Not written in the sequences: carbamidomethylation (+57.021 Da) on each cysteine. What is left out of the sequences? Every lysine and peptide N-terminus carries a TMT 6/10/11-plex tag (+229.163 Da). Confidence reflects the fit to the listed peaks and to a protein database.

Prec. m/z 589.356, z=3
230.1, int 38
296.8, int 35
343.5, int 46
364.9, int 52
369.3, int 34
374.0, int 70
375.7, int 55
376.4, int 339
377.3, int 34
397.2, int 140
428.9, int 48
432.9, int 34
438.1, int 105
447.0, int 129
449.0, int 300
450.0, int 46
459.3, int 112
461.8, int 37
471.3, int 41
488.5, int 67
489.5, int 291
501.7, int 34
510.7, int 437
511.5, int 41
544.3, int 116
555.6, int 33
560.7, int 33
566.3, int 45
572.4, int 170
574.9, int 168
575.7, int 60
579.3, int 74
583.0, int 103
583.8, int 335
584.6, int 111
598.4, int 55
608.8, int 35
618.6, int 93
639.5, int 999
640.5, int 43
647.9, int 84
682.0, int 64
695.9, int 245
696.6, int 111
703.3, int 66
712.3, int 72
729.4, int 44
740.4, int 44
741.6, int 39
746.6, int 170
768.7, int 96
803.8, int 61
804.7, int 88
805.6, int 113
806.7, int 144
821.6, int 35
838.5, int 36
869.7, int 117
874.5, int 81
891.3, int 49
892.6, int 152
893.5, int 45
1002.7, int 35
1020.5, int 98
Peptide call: AHELLVQQEIK (0.99)
Modifications: only the fixed ones; Elemental formula: C74[13C]8H138N18[15N]2O22; Calculated mass: 1765.0504 Da; Share of listed intensity explained: 55%; Backbone bonds with an ion: 7 of 10; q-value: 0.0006; Source protein: 5'-nucleotidase (NT5C3B, A0A671XPD1); Residues: 113-123; Organism: Sparus aurata; Neutral mass: 1765.046 Da
Ion assignments:
230.1, int 38 unassigned
296.8, int 35 unassigned
343.5, int 46 unassigned
364.9, int 52 unassigned
369.3, int 34 unassigned
374.0, int 70 unassigned
375.7, int 55 unassigned
376.4, int 339 y1+
377.3, int 34 y1+ isotope
397.2, int 140 b5++
428.9, int 48 unassigned
432.9, int 34 unassigned
438.1, int 105 unassigned
447.0, int 129 b6++
449.0, int 300 unassigned
450.0, int 46 unassigned
459.3, int 112 unassigned
461.8, int 37 unassigned
471.3, int 41 unassigned
488.5, int 67 unassigned
489.5, int 291 y2+
501.7, int 34 unassigned
510.7, int 437 b7++
511.5, int 41 unassigned
544.3, int 116 y7++
555.6, int 33 unassigned
560.7, int 33 unassigned
566.3, int 45 unassigned
572.4, int 170 unassigned
574.9, int 168 b8++
575.7, int 60 unassigned
579.3, int 74 unassigned
583.0, int 103 unassigned
583.8, int 335 p-H2O+++
584.6, int 111 unassigned
598.4, int 55 unassigned
608.8, int 35 unassigned
618.6, int 93 y3+
639.5, int 999 b9++
640.5, int 43 unassigned
647.9, int 84 unassigned
682.0, int 64 unassigned
695.9, int 245 b10++
696.6, int 111 unassigned
703.3, int 66 unassigned
712.3, int 72 unassigned
729.4, int 44 unassigned
740.4, int 44 unassigned
741.6, int 39 unassigned
746.6, int 170 y4+
768.7, int 96 unassigned
803.8, int 61 unassigned
804.7, int 88 unassigned
805.6, int 113 unassigned
806.7, int 144 unassigned
821.6, int 35 unassigned
838.5, int 36 unassigned
869.7, int 117 unassigned
874.5, int 81 y5+
891.3, int 49 unassigned
892.6, int 152 b6+
893.5, int 45 b6+ isotope
1002.7, int 35 b7-H2O+
1020.5, int 98 b7+

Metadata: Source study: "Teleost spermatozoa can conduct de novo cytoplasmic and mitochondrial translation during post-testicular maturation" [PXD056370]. Source organism: Sparus aurata. The digesting enzyme was trypsin. The spectra were recorded with CID fragmentation. Fragment m/z values are accurate only to about 0.5.